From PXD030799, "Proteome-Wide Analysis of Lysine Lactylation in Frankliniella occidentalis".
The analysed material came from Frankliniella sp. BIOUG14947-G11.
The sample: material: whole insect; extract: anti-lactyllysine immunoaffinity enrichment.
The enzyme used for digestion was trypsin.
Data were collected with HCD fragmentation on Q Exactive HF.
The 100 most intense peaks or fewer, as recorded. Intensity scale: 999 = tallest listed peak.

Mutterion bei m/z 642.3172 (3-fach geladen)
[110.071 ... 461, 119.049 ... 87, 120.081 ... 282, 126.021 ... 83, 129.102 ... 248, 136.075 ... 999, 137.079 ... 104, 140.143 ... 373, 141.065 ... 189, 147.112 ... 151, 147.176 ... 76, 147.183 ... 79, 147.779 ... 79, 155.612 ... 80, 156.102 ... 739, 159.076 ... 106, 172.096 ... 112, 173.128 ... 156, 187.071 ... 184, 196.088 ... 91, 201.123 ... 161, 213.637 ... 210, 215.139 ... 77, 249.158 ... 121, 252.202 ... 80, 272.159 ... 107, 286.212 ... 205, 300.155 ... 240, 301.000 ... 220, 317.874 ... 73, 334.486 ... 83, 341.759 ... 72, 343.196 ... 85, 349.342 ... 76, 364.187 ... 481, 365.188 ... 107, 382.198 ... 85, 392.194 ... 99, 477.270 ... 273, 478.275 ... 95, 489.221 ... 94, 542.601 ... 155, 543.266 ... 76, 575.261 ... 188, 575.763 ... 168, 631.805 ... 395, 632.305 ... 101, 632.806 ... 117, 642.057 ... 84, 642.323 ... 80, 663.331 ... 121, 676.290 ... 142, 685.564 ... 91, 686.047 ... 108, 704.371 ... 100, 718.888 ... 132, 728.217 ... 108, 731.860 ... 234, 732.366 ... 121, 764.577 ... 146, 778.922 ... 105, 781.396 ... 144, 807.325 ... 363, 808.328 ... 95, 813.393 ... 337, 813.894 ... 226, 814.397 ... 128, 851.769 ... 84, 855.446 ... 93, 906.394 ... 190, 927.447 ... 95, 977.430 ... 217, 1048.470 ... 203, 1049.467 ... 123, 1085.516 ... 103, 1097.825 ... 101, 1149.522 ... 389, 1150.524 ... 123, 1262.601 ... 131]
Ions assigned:
110.071	imm. H
129.102	y1-H2O
136.075	imm. Y
137.079	imm. Y 13C
147.112	y1
159.076	a2
187.071	b2
215.139	internal-IT
272.159	a3
300.155	b3
343.196	internal-TAAV
364.187	internal-YK[Lactyl]
365.188	internal-YK[Lactyl] 13C
392.194	y4
477.270	internal-IYK[Lactyl]
478.275	internal-IYK[Lactyl] 13C
489.221	y9^2
542.601	y14^3
543.266	y11-CH4SO^2
575.261	y11^2
575.763	y11^2 13C
631.805	y12^2
632.305	y12^2 13C
632.806	y12^2 13C2
663.331	b5
676.290	y6
731.860	y13^2
732.366	y13^2 13C
781.396	y14-CH4SO^2
807.325	y7
808.328	y7 13C
813.393	y14^2
813.894	y14^2 13C
814.397	y14^2 13C2
906.394	y8
927.447	y16^2
977.430	y9
1048.470	y10
1049.467	y10 13C
1085.516	y11-CH4SO
1149.522	y11
1150.524	y11 13C
1262.601	y12
Leading candidate: ADIYK[Lactyl]ITAAVMHM[Oxidation]GGMK
Confidence: 0.85
PTMs: lactylation on K5 and oxidation on M13; Chemical formula: C83H137N21O25S3; Explained intensity: 63%; Bond coverage: 13 of 16; Residues whose order the peaks leave open: H12-M13, G14-M16